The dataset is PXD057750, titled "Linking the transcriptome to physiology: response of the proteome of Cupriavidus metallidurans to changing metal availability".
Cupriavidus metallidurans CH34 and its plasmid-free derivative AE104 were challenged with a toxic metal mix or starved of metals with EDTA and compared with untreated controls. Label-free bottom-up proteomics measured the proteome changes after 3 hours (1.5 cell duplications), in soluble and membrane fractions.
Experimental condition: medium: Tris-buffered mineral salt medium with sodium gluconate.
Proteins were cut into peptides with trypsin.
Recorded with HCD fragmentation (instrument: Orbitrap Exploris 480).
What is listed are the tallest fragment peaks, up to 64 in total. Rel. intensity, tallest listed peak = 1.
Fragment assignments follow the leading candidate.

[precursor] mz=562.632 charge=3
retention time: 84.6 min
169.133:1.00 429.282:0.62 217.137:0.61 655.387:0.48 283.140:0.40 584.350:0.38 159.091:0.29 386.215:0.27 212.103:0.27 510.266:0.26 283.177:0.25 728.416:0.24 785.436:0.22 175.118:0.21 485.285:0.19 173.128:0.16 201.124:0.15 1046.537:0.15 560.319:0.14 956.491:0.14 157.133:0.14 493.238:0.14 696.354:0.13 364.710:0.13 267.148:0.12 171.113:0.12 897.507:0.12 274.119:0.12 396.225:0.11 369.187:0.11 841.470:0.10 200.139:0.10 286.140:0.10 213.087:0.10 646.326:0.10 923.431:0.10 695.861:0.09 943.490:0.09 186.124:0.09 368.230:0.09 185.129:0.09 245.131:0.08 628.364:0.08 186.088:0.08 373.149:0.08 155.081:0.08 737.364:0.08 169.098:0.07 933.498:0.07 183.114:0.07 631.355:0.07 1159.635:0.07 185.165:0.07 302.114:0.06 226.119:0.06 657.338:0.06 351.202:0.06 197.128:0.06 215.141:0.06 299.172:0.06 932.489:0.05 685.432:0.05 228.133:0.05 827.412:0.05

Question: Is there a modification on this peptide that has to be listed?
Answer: The answer is no.

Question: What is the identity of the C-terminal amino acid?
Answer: Lysine (K)

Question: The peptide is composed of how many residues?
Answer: Residues: 16.

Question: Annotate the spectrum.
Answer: 429.28 y4+ | 215.14 y4++ | 560.32 y5+ +M | 631.36 y6+ +A | 728.42 y7+ +P | 364.71 y7++ | 785.44 y8+ +G | 932.49 y9+ +F | 1046.54 y10+ +N | 1159.64 y11+ +I | 245.13 b2+ +LM | 737.36 b7-NH3+ | 217.14 a2+ | 226.12 int(GPA) | 283.14 int(PNA) | 283.18 int(PGK) | 299.17 int(NAI) | 396.23 int(PNAI) | 510.27 int(PNAIN) | 657.34 int(PNAINF)

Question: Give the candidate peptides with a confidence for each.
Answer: LMPNAINFGPAMPGKK (prob. 0.99)

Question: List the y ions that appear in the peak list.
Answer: y4, y5, y6, y7, y8, y9, y10 and y11.

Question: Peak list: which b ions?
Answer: b2.